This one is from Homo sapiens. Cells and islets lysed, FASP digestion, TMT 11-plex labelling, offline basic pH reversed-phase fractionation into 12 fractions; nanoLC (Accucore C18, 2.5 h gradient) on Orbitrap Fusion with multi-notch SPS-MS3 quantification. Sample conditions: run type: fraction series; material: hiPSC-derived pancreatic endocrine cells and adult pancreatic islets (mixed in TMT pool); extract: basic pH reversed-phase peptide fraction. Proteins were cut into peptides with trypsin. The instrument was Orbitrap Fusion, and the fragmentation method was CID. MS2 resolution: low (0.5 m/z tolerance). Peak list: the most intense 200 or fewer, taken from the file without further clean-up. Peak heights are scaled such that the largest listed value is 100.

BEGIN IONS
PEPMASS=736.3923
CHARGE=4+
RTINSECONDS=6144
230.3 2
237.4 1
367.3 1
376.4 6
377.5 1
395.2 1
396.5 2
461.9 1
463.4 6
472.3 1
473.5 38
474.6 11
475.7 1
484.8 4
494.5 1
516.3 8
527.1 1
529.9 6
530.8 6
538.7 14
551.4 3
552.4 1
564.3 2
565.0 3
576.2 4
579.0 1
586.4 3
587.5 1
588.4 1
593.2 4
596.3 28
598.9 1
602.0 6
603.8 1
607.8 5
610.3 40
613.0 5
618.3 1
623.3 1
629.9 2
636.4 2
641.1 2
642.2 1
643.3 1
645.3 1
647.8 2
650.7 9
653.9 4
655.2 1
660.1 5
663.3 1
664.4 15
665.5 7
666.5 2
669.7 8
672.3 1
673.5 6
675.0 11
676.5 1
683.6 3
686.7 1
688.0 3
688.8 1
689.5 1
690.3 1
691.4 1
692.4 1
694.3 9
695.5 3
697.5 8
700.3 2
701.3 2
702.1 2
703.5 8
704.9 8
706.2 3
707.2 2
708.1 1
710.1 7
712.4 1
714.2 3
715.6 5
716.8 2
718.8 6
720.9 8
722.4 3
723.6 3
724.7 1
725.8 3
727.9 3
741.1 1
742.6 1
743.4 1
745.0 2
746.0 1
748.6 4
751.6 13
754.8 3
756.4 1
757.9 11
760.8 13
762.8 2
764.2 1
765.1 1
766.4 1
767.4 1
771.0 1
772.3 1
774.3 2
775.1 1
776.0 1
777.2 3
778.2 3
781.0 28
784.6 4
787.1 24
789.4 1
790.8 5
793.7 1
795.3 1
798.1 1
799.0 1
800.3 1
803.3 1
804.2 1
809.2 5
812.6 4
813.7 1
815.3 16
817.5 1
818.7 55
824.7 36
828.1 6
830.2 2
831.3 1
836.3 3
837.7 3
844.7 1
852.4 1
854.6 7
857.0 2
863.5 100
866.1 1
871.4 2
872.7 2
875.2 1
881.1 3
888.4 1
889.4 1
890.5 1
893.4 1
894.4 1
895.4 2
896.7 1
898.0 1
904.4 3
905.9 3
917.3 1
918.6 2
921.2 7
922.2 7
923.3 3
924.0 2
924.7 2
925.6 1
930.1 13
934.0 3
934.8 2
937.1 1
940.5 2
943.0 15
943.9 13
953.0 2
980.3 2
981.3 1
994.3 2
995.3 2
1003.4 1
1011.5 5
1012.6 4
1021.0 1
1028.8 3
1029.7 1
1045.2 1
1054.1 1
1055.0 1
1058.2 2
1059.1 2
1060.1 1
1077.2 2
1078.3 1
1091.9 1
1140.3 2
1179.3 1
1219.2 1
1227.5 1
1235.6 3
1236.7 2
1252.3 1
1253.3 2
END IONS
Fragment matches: 376.4 -> y1; 377.5 -> y1 13C; 473.5 -> y2; 474.6 -> y2 13C; 551.4 -> b3; 586.4 -> y3; 587.5 -> y3 13C; 650.7 -> b12 3+; 664.4 -> b4; 665.5 -> b4 13C; 669.7 -> b13 3+; 673.5 -> y4; 675.0 -> y13 3+; 760.8 -> y15 3+; 943.0 -> y12 2+; 1011.5 -> y13 2+; 1235.6 -> b17 2+
Suggested sequence: [TMT6plex]-TYGLPC[Carbamidomethyl]HC[Carbamidomethyl]PFK[TMT6plex]EGTYSLPK[TMT6plex]
Confidence: 99%
Could also be: -
PTMs: a TMT 6/10/11-plex tag on the N-terminus, carbamidomethylation on C6, carbamidomethylation on C8, a TMT 6/10/11-plex tag on K11 and a TMT 6/10/11-plex tag on K19
Molecular formula: C126[13C]12H211N28[15N]3O35S2
Monoisotopic mass: 2941.5439 Da
Backbone bonds with an ion: 10 of 18
Protein match: Ganglioside GM2 activator (GM2A, P17900)
Species: Homo sapiens